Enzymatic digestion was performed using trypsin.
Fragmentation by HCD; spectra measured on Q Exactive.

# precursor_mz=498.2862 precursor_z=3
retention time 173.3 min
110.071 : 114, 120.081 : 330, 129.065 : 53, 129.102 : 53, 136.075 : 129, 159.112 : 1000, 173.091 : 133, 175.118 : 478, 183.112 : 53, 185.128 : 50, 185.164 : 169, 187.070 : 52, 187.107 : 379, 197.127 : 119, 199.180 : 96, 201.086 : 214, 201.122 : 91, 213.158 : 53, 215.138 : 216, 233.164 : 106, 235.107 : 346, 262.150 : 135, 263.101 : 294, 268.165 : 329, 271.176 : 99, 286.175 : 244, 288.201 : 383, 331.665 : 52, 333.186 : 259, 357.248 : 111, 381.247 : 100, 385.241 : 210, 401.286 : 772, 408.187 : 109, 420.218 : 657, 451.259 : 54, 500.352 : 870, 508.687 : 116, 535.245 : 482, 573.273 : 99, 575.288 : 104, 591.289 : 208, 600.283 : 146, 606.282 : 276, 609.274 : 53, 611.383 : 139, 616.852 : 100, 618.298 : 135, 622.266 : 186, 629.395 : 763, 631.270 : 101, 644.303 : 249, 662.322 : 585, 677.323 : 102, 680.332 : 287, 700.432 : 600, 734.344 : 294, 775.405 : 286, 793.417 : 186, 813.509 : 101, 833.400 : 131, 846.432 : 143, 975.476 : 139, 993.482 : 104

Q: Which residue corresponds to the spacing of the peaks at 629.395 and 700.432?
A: The two peaks differ by 71.037; this matches alanine (A), residue mass 71.037.

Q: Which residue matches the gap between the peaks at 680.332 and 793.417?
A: The gap amounts to 113.085; the matching residue is leucine or isoleucine (L/I) at residue mass 113.084.

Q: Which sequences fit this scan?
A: EIQHTALAEVLLR
How sure: high

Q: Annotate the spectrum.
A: y1 = 175.118 | y2 = 288.201 | y3 = 401.286 | y4 = 500.352 | y5 = 629.395 | y6 = 700.432 | y7 = 813.509 | b6 = 680.332 | b7 = 793.417 | y2-NH3 = 271.176 | y5-H2O = 611.383 | y11-H2O 2+ = 616.852 | b5-H2O = 591.289 | b6-H2O = 662.322 | b6-H2O 2+ = 331.665 | b7-H2O = 775.405 | b9-H2O = 975.476 | a2 = 215.138 | int. TA = 173.091 | int. AL = 185.128 | int. VL-CO = 185.164 | int. AE = 201.086 | int. VL = 213.158 | int. TAL-H2O = 268.165 | int. TAL = 286.175 | immonium H = 110.071

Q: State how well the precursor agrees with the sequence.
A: Calc. m/z 498.2876, error -2.8 ppm.

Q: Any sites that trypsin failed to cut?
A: None present.